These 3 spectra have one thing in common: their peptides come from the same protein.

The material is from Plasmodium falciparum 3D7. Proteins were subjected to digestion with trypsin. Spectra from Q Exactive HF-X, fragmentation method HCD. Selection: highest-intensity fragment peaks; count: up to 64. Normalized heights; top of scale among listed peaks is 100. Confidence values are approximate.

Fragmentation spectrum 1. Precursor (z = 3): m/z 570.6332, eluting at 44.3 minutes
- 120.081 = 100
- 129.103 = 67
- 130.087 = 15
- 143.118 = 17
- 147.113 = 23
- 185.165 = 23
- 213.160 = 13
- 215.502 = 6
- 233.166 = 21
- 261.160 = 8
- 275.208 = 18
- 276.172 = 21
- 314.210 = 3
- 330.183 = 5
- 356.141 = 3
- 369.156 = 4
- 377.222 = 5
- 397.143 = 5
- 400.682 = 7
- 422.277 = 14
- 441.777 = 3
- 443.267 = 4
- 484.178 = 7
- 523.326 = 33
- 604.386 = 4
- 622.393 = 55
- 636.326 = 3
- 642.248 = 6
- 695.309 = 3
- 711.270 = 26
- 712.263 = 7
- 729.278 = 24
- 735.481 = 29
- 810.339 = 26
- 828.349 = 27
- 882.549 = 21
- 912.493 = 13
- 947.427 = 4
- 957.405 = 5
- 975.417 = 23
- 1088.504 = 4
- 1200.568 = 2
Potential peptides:
1. GSDHSTGSVFIVTFKK 99%
Annotated peaks: y1 (147.113), y2 (275.208), y3 (422.277), y4 (523.326), y5 (622.393), y6 (735.481), y7 (882.549), y7^2 (441.777), b4 (397.143), b5 (484.178), b7 (642.248), b8 (729.278), b9 (828.349), b10 (975.417), b11 (1088.504), y1-H2O (129.103), y1-NH3 (130.087), y5-H2O (604.386), b8-H2O (711.270), b8-H2O^2 (356.141), b9-H2O (810.339), b10-H2O (957.405), a10 (947.427), internal IV-CO (185.165), internal IV (213.160), internal FI-CO (233.166), internal FI (261.160), internal FK (276.172), internal IVT (314.210), internal TFK (377.222), Imm-F (120.081)

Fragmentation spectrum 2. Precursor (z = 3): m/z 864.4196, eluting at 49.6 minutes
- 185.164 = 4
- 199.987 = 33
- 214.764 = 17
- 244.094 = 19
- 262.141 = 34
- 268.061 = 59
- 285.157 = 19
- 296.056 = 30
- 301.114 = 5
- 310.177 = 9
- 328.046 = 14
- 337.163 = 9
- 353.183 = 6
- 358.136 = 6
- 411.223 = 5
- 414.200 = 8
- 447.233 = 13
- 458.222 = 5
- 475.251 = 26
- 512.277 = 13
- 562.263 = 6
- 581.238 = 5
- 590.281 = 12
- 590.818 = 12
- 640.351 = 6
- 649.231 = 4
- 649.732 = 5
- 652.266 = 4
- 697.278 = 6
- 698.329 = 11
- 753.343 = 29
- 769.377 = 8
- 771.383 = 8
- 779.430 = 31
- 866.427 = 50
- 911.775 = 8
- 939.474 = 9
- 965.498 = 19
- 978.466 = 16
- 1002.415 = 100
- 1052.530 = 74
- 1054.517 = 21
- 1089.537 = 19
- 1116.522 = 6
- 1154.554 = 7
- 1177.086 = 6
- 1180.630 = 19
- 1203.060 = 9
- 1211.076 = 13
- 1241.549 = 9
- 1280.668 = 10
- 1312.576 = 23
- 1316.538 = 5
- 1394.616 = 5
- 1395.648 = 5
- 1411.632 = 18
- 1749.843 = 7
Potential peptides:
1. AVNENGEKPDEEVKSVLYDNVDK 99%
Annotated peaks: y2 (262.141), y4 (475.251), y5 (590.281), y6 (753.343), y7 (866.427), y8 (965.498), y9 (1052.530), y10 (1180.630), y10^2 (590.818), y11^2 (640.351), y15 (1749.843), y16^2 (939.474), y19^2 (1089.537), y21^2 (1211.076), b3 (285.157), b4 (414.200), b12 (1312.576), b13 (1411.632), y4-NH3 (458.222), b7-NH3 (697.278), b13-NH3 (1394.616), internal NE (244.094), internal ENG (301.114), internal NEN (358.136)

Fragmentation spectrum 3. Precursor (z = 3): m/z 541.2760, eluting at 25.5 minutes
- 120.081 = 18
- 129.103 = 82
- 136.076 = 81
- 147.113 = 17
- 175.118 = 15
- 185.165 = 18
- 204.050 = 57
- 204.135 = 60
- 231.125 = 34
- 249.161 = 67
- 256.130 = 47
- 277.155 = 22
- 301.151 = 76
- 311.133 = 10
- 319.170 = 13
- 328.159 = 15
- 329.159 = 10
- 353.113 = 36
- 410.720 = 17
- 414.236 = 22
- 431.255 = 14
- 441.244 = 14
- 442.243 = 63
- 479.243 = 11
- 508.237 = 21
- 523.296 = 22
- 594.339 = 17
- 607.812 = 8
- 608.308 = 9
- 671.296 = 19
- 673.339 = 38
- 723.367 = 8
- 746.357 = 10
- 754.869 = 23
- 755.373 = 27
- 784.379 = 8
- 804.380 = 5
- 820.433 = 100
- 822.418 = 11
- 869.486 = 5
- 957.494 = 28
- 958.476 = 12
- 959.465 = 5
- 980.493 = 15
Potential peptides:
1. IYMEKHPEFKGSR 99%
Annotated peaks: y1 (175.118), y3 (319.170), y5 (594.339), y6 (723.367), y7 (820.433), y7^2 (410.720), y8 (957.494), y8^2 (479.243), y10^2 (607.812), y11^2 (673.339), y12^2 (754.869), b2 (277.155), y12-NH3^2 (746.357), b6-H2O (784.379), a2 (249.161), Imm-F (120.081), Imm-Y (136.076), y10^2 M+1 (608.308), y12^2 M+1 (755.373)

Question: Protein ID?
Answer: DNA/RNA-binding protein ALBA4 (ALBA4, A0A5K1K8Y8).

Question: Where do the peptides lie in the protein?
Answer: IYMEKHPEFKGSR (100-112), AVNENGEKPDEEVKSVLYDNVDK (185-207), GSDHSTGSVFIVTFKK (226-241).

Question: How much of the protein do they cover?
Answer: Coverage = 52/372 residues = 14%.